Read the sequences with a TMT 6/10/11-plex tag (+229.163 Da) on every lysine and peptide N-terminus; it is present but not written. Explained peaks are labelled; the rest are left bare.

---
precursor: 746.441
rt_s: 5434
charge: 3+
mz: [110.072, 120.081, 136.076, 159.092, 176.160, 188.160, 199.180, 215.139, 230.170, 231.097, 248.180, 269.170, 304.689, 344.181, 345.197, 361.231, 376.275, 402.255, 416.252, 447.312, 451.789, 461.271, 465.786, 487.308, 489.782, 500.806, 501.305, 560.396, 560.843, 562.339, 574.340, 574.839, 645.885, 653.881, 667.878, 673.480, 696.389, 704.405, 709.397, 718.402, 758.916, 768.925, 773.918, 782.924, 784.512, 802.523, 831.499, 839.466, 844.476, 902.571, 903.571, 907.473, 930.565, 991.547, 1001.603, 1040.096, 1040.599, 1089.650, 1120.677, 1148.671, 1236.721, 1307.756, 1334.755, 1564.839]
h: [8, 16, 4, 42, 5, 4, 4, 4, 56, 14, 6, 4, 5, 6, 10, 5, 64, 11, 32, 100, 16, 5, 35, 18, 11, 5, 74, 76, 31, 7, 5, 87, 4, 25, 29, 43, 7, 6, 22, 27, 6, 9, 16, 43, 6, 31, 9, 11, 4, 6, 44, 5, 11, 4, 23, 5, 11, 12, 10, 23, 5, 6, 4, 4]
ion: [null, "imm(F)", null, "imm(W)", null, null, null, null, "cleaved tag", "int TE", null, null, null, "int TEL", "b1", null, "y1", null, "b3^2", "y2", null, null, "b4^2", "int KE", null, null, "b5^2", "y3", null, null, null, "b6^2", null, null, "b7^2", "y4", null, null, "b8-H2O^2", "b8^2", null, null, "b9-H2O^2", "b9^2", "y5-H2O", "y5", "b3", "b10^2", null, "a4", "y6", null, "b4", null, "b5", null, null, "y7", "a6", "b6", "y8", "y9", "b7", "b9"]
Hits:
  DKEVAFWTELLAK (0.99)
Modifications: only the fixed ones
Chemical formula: C97[13C]12H172N19[15N]3O27
Calculated monoisotopic mass: 2236.3076 Da
Bond coverage: 11 of 12
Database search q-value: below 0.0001
Neutral mass: 2236.301 Da
Residues whose order the peaks leave open: K2-E3

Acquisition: The sample was prepared from Equus caballus. The sample: strain: Warmblood; material: gluteus medius muscle; mixed groups: myofibrillar myopathy and control horses in one TMT10 set; extract: RIPA buffer protein extract, tryptic peptides. Protein digestion was performed with trypsin. The measurements were made on Q Exactive HF.